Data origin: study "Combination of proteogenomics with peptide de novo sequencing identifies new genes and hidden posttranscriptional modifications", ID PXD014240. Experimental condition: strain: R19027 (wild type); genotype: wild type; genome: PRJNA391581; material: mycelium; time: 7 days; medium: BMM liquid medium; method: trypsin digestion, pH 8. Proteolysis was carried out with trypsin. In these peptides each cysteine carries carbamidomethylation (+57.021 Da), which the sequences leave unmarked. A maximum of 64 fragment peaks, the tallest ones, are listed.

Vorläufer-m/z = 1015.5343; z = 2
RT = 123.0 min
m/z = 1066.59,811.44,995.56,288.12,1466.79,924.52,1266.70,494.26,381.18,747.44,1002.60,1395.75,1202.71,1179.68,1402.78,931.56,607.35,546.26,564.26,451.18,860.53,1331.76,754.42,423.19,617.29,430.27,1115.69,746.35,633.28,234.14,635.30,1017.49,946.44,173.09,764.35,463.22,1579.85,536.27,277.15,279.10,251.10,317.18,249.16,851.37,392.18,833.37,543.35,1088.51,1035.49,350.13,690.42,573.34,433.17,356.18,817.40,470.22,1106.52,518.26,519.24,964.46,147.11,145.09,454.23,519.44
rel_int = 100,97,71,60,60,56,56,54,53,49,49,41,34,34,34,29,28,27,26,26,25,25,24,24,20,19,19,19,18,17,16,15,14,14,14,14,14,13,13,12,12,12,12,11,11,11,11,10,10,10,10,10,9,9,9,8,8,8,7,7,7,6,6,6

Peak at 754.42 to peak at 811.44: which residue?
The gap amounts to 57.02; the matching residue is glycine (G) at residue mass 57.02.

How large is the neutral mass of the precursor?
It comes to 2029.054 Da, via (m/z − 1.00728) × 2.

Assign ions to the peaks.
y_1 +K at 147.11; y_2 +S at 234.14; y_3 +M[Oxidation] at 381.18; y_4 +I at 494.26; y_5 +I at 607.35; y_6 +F at 754.42; y_7 +G at 811.44; y_8 +L at 924.52; y_9 +A at 995.56; y_10 +A at 1066.59; y_11 +L at 1179.68; y_12 +S at 1266.70; y_13 +E at 1395.75; y_14 +A at 1466.79; b_2 +TA at 173.09; b_3 +D at 288.12; b_4 +Y at 451.18; b_5 +L at 564.26; b_6 +A at 635.30; b_7 +E at 764.35; b_8 +S at 851.37; b_9 +L at 964.46; b_10 +A at 1035.49; y_3-64 at 317.18; y_4-64 at 430.27; y_5-64 at 543.35; y_6-64 at 690.42; y_7-64 at 747.44; y_8-64 at 860.53; y_9-64 at 931.56; y_10-64 at 1002.60; y_11-64 at 1115.69; y_12-64 at 1202.71; y_13-64 at 1331.76; y_14-64 at 1402.78; b_4-18 at 433.17; b_5-18 at 546.26; b_6-18 at 617.29; b_8-18 at 833.37; b_9-18 at 946.44; b_10-18 at 1017.49; b_11-18 at 1088.51; a_2 at 145.09; a_4 at 423.19; a_5 at 536.27; internal YL-28 at 249.16; internal DY-28 at 251.10; internal YL at 277.15; internal DY at 279.10; internal ADY at 350.13; internal DYL at 392.18; internal ADYL at 463.22

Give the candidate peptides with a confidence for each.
{"TADYLAESLAALGFIIM[Oxidation]SK": 0.99}

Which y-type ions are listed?
y1, y2, y3, y4, y5, y6, y7, y8, y9, y10, y11, y12, y13 and y14.